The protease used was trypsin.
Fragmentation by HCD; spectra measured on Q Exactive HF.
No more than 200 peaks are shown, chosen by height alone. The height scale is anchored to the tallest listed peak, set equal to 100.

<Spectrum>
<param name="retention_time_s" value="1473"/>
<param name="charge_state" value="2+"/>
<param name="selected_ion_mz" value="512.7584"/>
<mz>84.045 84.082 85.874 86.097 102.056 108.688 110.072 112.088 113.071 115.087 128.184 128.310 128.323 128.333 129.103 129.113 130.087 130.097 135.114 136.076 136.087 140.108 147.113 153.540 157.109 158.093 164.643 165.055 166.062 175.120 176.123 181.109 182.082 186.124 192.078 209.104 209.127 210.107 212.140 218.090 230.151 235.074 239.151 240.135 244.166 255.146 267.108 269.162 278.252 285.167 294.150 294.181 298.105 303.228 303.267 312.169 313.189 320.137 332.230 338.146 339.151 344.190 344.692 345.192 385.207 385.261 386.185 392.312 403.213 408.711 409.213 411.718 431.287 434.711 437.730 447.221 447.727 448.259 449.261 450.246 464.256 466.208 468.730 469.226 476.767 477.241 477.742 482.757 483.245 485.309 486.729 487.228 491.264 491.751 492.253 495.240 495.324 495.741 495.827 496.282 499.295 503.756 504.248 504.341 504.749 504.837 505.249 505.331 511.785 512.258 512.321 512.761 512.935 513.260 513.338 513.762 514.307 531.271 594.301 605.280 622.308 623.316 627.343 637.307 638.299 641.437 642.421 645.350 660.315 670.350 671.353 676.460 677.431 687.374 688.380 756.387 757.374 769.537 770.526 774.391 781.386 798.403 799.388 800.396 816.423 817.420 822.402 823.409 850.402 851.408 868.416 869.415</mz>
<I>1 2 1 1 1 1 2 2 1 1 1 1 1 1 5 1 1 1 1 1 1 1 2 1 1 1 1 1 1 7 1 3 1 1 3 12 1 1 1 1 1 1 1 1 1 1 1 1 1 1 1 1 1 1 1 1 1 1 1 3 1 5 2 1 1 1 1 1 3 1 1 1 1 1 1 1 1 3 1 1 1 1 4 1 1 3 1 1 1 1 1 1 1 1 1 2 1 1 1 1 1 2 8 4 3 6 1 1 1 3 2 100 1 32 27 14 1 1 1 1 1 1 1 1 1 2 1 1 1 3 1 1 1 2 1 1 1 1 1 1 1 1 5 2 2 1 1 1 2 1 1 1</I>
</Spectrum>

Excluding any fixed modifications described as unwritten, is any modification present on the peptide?
The answer is no.

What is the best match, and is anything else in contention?
AHEGARPMR (confidence 99%)

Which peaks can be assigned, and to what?
84.045: immonium E-H2O
102.056: immonium E
110.072: immonium H
112.088: immonium R-NH3
129.113: immonium R
157.109: y1-H2O
158.093: y1-NH3
175.120: y1
176.123: y1 isotope
181.109: a2
209.104: b2
210.107: b2 isotope
267.108: internal HE
285.167: internal GAR
320.137: b3-H2O
338.146: b3
339.151: b3 isotope
344.190: y6^2+
344.692: y6^2+ isotope
345.192: y6^2+ 2nd isotope
386.185: y3-NH3
403.213: y3
408.711: y7^2+
409.213: y7^2+ isotope
466.208: b5
468.730: y8-NH3^2+
477.241: y8^2+
477.742: y8^2+ isotope
503.756: prec-H2O^2+
504.248: prec-NH3^2+
504.749: prec-NH3^2+ isotope
505.249: prec-NH3^2+ 2nd isotope
512.761: prec^2+
513.260: prec^2+ isotope
513.762: prec^2+ 2nd isotope
605.280: b6-NH3
622.308: b6
623.316: b6 isotope
670.350: y6-NH3
671.353: y6-NH3 isotope
687.374: y6
688.380: y6 isotope
798.403: y7-H2O
799.388: y7-NH3
800.396: y7-NH3 isotope
816.423: y7
817.420: y7 isotope
822.402: a8
823.409: a8 isotope
850.402: b8
851.408: b8 isotope

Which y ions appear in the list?
y1, y3, y6, y7 and y8.

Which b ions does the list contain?
b2, b3, b5, b6 and b8.